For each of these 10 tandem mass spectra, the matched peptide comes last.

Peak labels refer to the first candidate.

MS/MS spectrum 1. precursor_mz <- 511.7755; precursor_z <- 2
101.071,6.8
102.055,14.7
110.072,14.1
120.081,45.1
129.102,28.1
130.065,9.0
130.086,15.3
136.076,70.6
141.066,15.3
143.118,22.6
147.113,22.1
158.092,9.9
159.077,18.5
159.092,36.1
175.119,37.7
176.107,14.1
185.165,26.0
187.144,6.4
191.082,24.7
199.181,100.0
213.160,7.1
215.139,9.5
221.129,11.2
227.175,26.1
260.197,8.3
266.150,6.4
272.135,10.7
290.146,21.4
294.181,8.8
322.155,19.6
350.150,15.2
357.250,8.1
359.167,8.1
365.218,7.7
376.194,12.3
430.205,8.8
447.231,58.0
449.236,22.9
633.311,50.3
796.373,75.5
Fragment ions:
mz,ion
136.076,immonium Y
141.066,int(AS-H2O)
158.092,y1-NH3
159.077,int(AS)
159.092,immonium W
175.119,y1
199.181,a2
227.175,b2
272.135,y2-NH3
322.155,int(YW-CO)
350.150,int(YW)
359.167,y3-NH3
376.194,y3
430.205,y4-NH3
447.231,y4
633.311,y5
796.373,y6
Proposed sequence: LIYWASNR (0.99)

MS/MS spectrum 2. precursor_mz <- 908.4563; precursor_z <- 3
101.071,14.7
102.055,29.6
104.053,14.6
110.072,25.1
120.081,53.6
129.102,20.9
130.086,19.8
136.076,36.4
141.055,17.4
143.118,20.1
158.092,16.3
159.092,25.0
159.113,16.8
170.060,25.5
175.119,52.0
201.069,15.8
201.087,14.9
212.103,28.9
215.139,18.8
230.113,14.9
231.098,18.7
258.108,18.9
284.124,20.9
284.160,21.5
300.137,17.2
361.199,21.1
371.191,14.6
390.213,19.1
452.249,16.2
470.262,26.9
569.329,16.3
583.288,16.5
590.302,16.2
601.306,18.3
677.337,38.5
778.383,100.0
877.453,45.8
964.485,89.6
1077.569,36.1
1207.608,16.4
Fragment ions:
mz,ion
101.071,immonium Q
102.055,immonium E
104.053,immonium M
158.092,y1-NH3
159.092,immonium W
175.119,y1
201.069,b2-H2O
201.087,int(EA)
212.103,int(TQ-H2O)
215.139,int(TL)
230.113,int(TQ)
231.098,int(TE)
258.108,int(QE)
300.137,b3-H2O
361.199,y2
371.191,int(LQE)
470.262,int(VLQE)
590.302,y4
601.306,b6-H2O
677.337,y5
778.383,y6
877.453,y7
964.485,y8
1077.569,y9
Proposed sequence: MSVSTLVLQEGATEAEISVTSTQWR (0.90)

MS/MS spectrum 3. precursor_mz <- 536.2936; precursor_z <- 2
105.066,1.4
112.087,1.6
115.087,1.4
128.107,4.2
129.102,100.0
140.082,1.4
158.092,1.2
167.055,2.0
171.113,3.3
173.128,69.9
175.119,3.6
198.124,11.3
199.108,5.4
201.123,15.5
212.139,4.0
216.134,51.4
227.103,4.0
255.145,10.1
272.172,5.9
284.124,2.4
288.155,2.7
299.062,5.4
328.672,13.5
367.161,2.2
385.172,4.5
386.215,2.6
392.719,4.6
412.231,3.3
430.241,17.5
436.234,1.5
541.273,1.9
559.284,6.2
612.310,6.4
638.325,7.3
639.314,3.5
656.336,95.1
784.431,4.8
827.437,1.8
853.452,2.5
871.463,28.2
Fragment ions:
mz,ion
112.087,immonium R-NH3
158.092,y1-NH3
171.113,int(TP-CO)
173.128,a2
175.119,y1
198.124,int(SK-H2O)
199.108,int(TP)
201.123,b2
216.134,int(SK)
227.103,int(PE)
255.145,y2-NH3
272.172,y2
284.124,int(PEG)
288.155,b3
328.672,y6(2+)
385.172,int(PEGT)
392.719,y7(2+)
412.231,y4-H2O
430.241,y4
436.234,y8(2+)
541.273,y5-H2O
559.284,y5
638.325,y6-H2O
639.314,y6-NH3
656.336,y6
784.431,y7
853.452,y8-H2O
871.463,y8
Proposed sequence: SISKPEGTPR (0.99)

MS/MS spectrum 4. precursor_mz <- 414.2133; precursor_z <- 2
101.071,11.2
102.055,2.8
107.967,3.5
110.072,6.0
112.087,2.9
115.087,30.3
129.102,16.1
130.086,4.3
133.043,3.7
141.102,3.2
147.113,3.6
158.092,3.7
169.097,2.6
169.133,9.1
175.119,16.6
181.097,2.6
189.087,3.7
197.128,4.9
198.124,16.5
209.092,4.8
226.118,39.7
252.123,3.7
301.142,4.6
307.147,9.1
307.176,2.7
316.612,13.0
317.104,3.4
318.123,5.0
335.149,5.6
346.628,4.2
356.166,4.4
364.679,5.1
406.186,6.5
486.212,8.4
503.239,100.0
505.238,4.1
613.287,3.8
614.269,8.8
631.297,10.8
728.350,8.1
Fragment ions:
mz,ion
101.071,immonium Q
112.087,immonium R-NH3
133.043,immonium C(cam)
141.102,int(PA-CO)
158.092,y1-NH3
169.097,int(PA)
169.133,a2
175.119,y1
197.128,b2
198.124,int(PQ-CO)
226.118,int(PQ)
252.123,y4(2+)
307.176,b3-H2O
318.123,y2-NH3
335.149,y2
356.166,y6-NH3(2+)
364.679,y6(2+)
406.186,y3
486.212,y4-NH3
503.239,y4
614.269,y5-NH3
631.297,y5
728.350,y6
Proposed sequence: VPQPAC[Carbamidomethyl]R (0.99)

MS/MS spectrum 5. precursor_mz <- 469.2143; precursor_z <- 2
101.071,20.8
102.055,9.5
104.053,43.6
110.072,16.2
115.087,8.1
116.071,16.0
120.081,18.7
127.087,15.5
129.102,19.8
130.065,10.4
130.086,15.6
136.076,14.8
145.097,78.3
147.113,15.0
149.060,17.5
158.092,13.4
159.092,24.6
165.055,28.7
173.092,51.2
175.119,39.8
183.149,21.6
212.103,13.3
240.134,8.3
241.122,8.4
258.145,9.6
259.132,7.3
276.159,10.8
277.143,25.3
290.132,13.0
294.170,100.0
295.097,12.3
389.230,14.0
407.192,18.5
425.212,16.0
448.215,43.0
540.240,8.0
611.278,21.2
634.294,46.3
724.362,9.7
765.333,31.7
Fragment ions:
mz,ion
102.055,immonium E
104.053,immonium M
145.097,a2
158.092,y1-NH3
159.092,immonium W
173.092,b2
175.119,y1
448.215,y4
634.294,y5
765.333,y6
Proposed sequence: TAMWSGER (0.98)

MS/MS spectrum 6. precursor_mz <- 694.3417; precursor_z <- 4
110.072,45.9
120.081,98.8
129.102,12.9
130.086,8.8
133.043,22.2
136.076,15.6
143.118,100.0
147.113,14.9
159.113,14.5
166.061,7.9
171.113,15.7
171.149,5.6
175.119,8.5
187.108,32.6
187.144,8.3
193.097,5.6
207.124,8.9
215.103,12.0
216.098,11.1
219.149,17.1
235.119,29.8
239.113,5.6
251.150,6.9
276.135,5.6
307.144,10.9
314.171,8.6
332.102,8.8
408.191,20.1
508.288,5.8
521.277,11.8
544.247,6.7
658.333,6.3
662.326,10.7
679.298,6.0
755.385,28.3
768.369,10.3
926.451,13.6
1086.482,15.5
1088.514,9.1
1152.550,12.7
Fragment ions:
mz,ion
110.072,immonium H
120.081,immonium F
129.102,y1-H2O
130.086,y1-NH3
133.043,immonium C(cam)
143.118,a2
147.113,y1
159.113,int(SV-CO)
171.113,b2
187.108,int(SV)
207.124,int(PH-CO)
215.103,int(VD)
216.098,int(NT)
235.119,int(PH)
239.113,int(HT)
251.150,int(LH)
307.144,y2
314.171,int(VVD)
332.102,int(C[Carbamidomethyl]GN)
408.191,y3
521.277,y4
658.333,y5
755.385,y6
926.451,y8
1086.482,y9
Proposed sequence: GINTFLHTSFASVVDVC[Carbamidomethyl]GNPHITC[Carbamidomethyl]K (0.90)

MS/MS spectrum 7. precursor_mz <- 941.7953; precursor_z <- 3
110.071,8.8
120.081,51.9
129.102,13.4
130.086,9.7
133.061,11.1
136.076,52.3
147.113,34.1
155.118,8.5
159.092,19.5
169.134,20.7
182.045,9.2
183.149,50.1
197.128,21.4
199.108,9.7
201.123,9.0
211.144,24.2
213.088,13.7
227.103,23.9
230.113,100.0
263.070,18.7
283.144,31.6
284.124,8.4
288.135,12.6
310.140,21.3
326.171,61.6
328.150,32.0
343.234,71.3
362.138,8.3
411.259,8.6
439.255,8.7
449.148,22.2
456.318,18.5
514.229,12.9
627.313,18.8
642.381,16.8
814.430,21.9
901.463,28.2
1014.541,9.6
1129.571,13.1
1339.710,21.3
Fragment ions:
mz,ion
120.081,immonium F
129.102,y1-H2O
130.086,y1-NH3
136.076,immonium Y
147.113,y1
159.092,immonium W
169.134,int(VP-CO)
183.149,int(PL-CO)
197.128,int(VP)
199.108,int(PE-CO)
201.123,int(LS)
211.144,int(PL)
227.103,int(PE)
263.070,int(DM[Oxidation])
283.144,a2
288.135,int(TW)
310.140,int(PET-H2O)
326.171,int(PLD)
328.150,int(PET)
343.234,y3
362.138,int(DM[Oxidation]V)
439.255,int(PLDL)
449.148,int(WDM[Oxidation])
456.318,y4
514.229,int(PETW)
627.313,int(PETWI)
642.381,y6
814.430,y8
901.463,y9
1014.541,y10
1129.571,y11
1339.710,y13
Proposed sequence: YFPETWIWDM[Oxidation]VPLDLSGDGELPVK (0.90)

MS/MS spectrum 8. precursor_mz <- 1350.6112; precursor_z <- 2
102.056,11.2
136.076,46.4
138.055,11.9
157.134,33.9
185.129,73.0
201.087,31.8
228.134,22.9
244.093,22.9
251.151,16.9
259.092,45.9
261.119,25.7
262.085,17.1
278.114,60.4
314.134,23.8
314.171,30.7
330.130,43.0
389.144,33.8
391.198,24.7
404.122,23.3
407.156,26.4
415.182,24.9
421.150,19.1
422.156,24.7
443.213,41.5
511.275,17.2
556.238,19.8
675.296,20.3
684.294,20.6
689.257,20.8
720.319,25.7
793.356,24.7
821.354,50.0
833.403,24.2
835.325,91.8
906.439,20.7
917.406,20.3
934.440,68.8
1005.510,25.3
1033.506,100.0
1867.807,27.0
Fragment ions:
mz,ion
102.056,immonium E
136.076,immonium Y
157.134,a2
185.129,b2
244.093,y2-NH3
261.119,y2
314.134,int(PTD)
314.171,b3
330.130,int(AEE)
389.144,int(EYN-H2O)
391.198,int(YNI)
404.122,y3-NH3
407.156,int(EYN)
415.182,int(PTDT)
421.150,y3
422.156,int(EEY)
443.213,b4
556.238,int(PNENT)
684.294,int(PNENTQ)
689.257,int(PTDTC[Carbamidomethyl]N)
720.319,b6
833.403,b7
835.325,y7
1867.807,y16
Proposed sequence: LAEEYNIPNENTQHLVPTDTC[Carbamidomethyl]NQ (0.90)

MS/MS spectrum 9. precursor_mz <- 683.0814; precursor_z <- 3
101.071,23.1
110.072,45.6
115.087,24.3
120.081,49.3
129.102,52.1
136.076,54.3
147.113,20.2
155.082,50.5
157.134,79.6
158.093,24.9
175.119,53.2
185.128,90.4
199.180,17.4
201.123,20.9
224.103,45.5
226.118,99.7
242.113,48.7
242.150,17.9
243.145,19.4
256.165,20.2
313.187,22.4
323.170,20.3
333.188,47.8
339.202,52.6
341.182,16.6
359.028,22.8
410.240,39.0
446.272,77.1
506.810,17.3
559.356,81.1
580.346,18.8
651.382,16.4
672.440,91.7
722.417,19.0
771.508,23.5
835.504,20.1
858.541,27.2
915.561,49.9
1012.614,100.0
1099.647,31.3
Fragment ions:
mz,ion
101.071,immonium Q
155.082,int(PG)
157.134,a2
158.093,y1-NH3
175.119,y1
185.128,b2
201.123,int(LS)
224.103,int(SPG-H2O)
226.118,int(PQ)
242.113,int(SPG)
242.150,int(QL)
256.165,b3
313.187,int(QLA)
333.188,y3
339.202,int(PQL)
341.182,int(PGSV)
410.240,int(LAPQ)
446.272,y4
506.810,y10(2+)
559.356,y5
580.346,int(PQLAGL)
672.440,y6
722.417,b8
771.508,y7
835.504,b9
858.541,y8
915.561,y9
1012.614,y10
1099.647,y11
Proposed sequence: ALAPQLAGLLSPGSVLLLSAR (0.99)

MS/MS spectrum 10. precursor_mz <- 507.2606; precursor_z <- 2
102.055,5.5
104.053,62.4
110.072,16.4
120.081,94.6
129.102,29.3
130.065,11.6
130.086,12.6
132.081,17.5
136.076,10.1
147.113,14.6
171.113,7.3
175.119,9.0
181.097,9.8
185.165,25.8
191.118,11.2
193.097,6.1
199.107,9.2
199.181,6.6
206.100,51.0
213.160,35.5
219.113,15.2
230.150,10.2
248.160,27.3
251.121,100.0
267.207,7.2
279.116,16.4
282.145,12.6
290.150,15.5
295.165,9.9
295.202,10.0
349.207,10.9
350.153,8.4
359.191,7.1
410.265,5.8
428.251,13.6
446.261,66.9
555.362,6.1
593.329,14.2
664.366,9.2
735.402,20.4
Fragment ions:
mz,ion
104.053,immonium M
120.081,immonium F
129.102,y1-H2O
130.086,y1-NH3
147.113,y1
171.113,int(PT-CO)
181.097,int(PT-H2O)
191.118,int(FA-CO)
199.107,int(PT)
219.113,int(FA)
230.150,y2-H2O
248.160,y2
251.121,a2
279.116,b2
290.150,int(FAA)
349.207,y3
350.153,b3
428.251,y4-H2O
446.261,y4
593.329,y5
664.366,y6
735.402,y7
Proposed sequence: MFAAFPTTK (0.99)

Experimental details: The sample material stems from Rattus norvegicus. Digestion of the proteins employed trypsin.